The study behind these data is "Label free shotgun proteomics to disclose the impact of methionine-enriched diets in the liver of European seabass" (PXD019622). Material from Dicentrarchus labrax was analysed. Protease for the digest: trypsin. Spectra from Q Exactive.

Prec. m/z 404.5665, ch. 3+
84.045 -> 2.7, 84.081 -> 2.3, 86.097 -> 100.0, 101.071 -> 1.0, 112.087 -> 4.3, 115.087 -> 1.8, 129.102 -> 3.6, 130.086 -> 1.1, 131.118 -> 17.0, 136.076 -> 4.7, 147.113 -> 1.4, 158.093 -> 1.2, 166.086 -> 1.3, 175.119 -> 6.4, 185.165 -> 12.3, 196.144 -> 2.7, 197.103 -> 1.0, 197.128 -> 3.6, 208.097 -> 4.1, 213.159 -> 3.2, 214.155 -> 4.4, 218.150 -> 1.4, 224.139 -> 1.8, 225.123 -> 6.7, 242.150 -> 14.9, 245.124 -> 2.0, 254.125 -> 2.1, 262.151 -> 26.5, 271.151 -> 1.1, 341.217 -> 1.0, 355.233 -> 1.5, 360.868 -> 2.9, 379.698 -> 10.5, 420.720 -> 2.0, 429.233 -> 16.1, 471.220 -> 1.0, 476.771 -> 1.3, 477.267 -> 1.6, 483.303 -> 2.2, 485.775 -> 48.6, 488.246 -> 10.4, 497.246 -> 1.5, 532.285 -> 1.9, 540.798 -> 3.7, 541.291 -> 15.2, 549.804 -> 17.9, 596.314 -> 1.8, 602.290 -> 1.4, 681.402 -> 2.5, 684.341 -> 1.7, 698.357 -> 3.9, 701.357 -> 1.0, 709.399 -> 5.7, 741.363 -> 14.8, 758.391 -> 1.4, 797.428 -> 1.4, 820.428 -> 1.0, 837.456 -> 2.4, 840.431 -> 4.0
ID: IQLVGGRPESR
Certainty: very high, 99%
Modifications: none
Elemental formula: C51H90N18O16
Error: -0.5 ppm
Share of listed intensity explained: 81%
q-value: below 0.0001
Protein match: Soluble scavenger receptor cysteine-rich domain-containing protein SSC5D (LOC127367859, A0A8C4EB76)
Position in protein: 32-42
Precursor neutral mass: 1210.678 Da
Order not fixed by the main ion series: G5-R7, P8-E9
Ions assigned:
* 175.119 = y1
* 262.151 = y2
* 488.246 = y4
* 758.391 = y7
* 379.698 = y7²⁺
* 429.233 = y8²⁺
* 485.775 = y9²⁺
* 549.804 = y10²⁺
* 242.150 = b2
* 355.233 = b3
* 158.093 = y1-NH3
* 245.124 = y2-NH3
* 471.220 = y4-NH3
* 684.341 = y6-NH3
* 741.363 = y7-NH3
* 840.431 = y8-NH3
* 420.720 = y8-NH3²⁺
* 476.771 = y9-H2O²⁺
* 477.267 = y9-NH3²⁺
* 540.798 = y10-H2O²⁺
* 541.291 = y10-NH3²⁺
* 224.139 = b2-H2O
* 225.123 = b2-NH3
* 214.155 = a2
* 185.165 = internal LV-CO
* 213.159 = internal LV
* 271.151 = internal GGR
* 341.217 = internal QLV
* 84.045 = immonium E-H2O
* 86.097 = immonium L/I
* 101.071 = immonium Q
* 112.087 = immonium R-NH3